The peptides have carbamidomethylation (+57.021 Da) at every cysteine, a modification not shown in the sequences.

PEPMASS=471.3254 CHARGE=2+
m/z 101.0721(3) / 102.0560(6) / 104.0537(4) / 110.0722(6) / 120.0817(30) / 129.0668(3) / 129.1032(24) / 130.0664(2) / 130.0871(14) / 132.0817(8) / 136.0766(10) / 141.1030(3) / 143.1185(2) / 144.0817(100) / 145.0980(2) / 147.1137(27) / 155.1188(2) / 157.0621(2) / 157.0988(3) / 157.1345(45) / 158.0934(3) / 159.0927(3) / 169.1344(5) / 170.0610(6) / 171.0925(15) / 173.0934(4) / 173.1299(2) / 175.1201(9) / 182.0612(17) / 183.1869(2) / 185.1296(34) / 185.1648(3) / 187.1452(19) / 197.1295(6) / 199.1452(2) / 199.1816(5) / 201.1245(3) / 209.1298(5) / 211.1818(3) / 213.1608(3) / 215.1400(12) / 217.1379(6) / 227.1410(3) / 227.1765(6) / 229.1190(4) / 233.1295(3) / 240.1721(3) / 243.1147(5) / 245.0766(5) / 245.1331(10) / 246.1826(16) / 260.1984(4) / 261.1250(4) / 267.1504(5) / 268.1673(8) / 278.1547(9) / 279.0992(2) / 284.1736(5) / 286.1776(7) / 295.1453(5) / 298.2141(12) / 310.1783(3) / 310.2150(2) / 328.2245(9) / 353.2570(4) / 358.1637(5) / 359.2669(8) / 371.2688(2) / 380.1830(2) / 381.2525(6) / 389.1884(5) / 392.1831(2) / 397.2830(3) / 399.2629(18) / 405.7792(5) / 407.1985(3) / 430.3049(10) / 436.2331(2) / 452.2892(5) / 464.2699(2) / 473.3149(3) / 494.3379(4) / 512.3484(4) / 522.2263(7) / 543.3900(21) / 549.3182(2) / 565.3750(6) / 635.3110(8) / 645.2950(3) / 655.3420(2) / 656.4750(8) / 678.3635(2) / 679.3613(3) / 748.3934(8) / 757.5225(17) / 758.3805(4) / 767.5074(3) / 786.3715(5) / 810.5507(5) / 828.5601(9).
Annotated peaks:
- 147.11: y1 +K
- 246.18: y2 +V
- 359.27: y3 +I
- 430.30: y4 +A
- 543.39: y5 +L
- 656.48: y6 +I
- 757.52: y7 +T
- 828.56: y8 +A
- 185.13: b2 +LA
- 286.18: b3 +T
- 399.26: b4 +I
- 512.35: b5 +L
- 129.10: y1-H2O
- 130.09: y1-NH3
- 810.55: y8-H2O
- 405.78: y8-H2O^2
- 268.17: b3-H2O
- 381.25: b4-H2O
- 494.34: b5-H2O
- 565.38: b6-H2O
- 157.13: a2
- 371.27: a4
- 298.21: int(ILA)
- 310.22: int(TIL-H2O)
- 328.22: int(TIL)
- 397.28: int(LAIV)
Likeliest peptide: LATILAIVK, probability 99%
Modifications: none
Calculated mass: 940.6321 Da
Error: +4.4 ppm
Backbone bonds with an ion: 8 of 8
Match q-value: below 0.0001
Protein match: FG-nucleoporin (CAALFM_CR02610CA, A0A1D8PS91)
Residues: 440-448
Observed mass: 940.636 Da

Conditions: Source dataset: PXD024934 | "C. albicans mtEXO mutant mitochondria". The sample was sourced from Candida albicans. The sample: material: isolated mitochondria; extract: FASP trypsin digest. Proteins were subjected to digestion with trypsin. Setup: LTQ Orbitrap Elite, HCD.